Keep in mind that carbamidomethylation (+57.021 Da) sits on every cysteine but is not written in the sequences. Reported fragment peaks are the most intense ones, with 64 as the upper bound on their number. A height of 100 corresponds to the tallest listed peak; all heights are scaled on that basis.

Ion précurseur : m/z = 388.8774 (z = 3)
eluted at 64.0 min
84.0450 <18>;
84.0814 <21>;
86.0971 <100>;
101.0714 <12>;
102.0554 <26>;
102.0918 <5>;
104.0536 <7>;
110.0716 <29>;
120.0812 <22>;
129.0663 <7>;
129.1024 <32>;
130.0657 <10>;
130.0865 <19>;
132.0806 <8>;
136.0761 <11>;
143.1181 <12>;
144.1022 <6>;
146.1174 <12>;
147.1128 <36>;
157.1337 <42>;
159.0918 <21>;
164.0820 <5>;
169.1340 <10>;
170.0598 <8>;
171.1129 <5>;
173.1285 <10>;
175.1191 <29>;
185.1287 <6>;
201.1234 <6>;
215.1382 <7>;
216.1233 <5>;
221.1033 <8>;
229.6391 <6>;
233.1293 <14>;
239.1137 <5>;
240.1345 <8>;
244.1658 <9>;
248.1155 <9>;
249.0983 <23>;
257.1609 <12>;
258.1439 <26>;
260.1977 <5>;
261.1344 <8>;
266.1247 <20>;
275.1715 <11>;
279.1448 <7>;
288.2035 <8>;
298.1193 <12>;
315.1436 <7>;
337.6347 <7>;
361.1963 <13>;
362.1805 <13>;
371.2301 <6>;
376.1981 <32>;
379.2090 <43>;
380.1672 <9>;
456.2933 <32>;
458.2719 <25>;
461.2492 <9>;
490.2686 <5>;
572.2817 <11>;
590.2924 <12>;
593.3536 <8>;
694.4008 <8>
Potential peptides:
- QHLPVEWQK	0.99
Modifications: none | Share of listed intensity explained: 53% | Bond coverage: 6 of 8 | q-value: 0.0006 | From protein: 5'-3' exoribonuclease 2 homolog (xrn-2, Q9U299) | Location: 634-642
Marked peaks: 84.05 E-18 immonium, 84.08 K-17 immonium, 86.10 L/I immonium, 101.07 a1, 102.06 E immonium, 110.07 H immonium, 129.10 y1-18, 130.09 y1-17, 147.11 y1, 159.09 W immonium, 248.12 b2-18, 249.10 b2-17, 257.16 y2-18, 258.14 y2-17, 266.12 b2, 275.17 y2, 315.14 internal WQ, 361.20 b3-18, 362.18 b3-17, 379.21 b3, 461.25 y3, 572.28 y4-18, 590.29 y4

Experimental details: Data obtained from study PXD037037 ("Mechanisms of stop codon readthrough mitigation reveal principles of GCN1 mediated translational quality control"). The study covers Caenorhabditis elegans and Homo sapiens. Protein digestion was performed with trypsin. The instrument in this experiment was Q Exactive HF; ions were fragmented by HCD.